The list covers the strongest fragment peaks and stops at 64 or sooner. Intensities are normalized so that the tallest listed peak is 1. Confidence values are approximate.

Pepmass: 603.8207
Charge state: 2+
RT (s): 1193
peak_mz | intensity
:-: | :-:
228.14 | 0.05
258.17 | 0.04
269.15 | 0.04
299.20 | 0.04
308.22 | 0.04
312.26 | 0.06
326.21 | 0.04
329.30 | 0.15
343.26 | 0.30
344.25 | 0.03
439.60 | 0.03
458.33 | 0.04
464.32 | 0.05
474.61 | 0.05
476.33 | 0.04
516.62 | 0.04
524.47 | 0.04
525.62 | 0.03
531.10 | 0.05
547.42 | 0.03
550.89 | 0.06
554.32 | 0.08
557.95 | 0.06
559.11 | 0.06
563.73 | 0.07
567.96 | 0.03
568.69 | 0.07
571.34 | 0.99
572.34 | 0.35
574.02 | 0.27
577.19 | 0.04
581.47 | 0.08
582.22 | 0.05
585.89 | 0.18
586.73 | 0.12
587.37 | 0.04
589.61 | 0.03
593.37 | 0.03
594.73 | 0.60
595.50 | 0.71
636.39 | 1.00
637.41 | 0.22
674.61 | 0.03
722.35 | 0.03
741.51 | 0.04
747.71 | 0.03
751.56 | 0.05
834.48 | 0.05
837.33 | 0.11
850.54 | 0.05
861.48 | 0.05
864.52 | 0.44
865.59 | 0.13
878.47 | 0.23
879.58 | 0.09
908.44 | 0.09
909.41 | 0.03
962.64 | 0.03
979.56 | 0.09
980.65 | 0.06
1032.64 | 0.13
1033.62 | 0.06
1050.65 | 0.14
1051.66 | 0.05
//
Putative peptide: RADIDGLHPGR
Estimated probability: 0.99
Mods: none
Elemental formula: C50H83N19O16
Calculated monoisotopic mass: 1205.6265 Da
Mass error: +0.3 ppm
Intensity explained: 65%
Measured neutral mass: 1205.627 Da
Assigned peaks:
* 636.39 = y6
* 571.34 = b5
* 594.73 = precursor-H2O++
* 864.52 = y8
* 572.34 = b5 13C
* 343.26 = b3
* 878.47 = b8
* 637.41 = y6 13C
* 329.30 = y3
* 1050.65 = y10
* 865.59 = y8 13C
* 1032.64 = b10
* 979.56 = y9
* 879.58 = b8 13C
* 554.32 = b5-NH3
* 980.65 = y9 13C
* 312.26 = y3-NH3
* 1051.66 = y10 13C
* 228.14 = b2
* 751.56 = y7
* 850.54 = a8
* 861.48 = b8-NH3
* 326.21 = b3-NH3
* 741.51 = b7

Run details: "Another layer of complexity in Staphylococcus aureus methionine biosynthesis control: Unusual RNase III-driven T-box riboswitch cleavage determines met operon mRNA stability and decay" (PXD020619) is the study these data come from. Taxonomy: Staphylococcus aureus subsp. aureus str. Newman. Sample conditions: strain: Newman; material: cells; medium: chemically defined medium without methionine; treatment: methionine addition after methionine deprivation; dose: 10 mM methionine; time: 60 min after methionine addition; method: Orbitrap Elite, label-free. Enzyme used for proteolysis: trypsin. Fragmentation used: CID. MS2 resolution: low (0.5 m/z tolerance).